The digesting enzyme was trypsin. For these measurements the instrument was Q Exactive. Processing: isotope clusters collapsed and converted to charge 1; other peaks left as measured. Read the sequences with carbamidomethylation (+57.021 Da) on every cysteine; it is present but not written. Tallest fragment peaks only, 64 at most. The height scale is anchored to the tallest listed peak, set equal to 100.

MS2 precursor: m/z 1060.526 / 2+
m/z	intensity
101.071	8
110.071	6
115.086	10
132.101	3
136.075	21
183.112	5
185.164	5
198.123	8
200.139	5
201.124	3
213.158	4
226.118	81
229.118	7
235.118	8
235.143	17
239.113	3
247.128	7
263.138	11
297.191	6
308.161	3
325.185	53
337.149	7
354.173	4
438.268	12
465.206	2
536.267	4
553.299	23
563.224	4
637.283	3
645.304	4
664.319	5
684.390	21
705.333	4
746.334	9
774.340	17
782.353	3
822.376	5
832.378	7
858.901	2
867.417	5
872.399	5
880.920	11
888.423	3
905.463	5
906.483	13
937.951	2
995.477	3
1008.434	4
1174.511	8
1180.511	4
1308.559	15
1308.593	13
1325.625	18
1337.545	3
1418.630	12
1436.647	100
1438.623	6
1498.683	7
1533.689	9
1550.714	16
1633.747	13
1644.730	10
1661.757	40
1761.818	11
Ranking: {"VYSGTEHPHTAQQPQVLDI": 0.99}
Elemental formula: C93H142N26O31 | Theoretical neutral mass: 2119.0334 Da | Intensity explained: 71% | Precursor neutral mass: 2119.037 Da | Residues the ladder does not order: V1-Y2, S3-E6, P8-Q12
What each peak is: 101.071 immonium Q, 110.071 immonium H, 132.101 y1, 136.075 immonium Y, 185.164 internal VL-CO, 198.123 internal QP-CO, 213.158 internal VL, 226.118 internal QP, 229.118 y2-H2O, 235.118 internal HP, 235.143 a2, 239.113 internal HT, 247.128 y2, 263.138 b2, 325.185 internal PQV, 354.173 internal QQP, 438.268 internal PQVL, 465.206 internal TEHP, 553.299 internal PQVLD, 637.283 b6, 684.390 y6, 774.340 b7, 822.376 b15-H2O^2+, 872.399 b16-NH3^2+, 880.920 b16^2+, 1308.593 b12, 1418.630 b13-H2O, 1436.647 b13, 1533.689 b14, 1644.730 b15-NH3, 1661.757 b15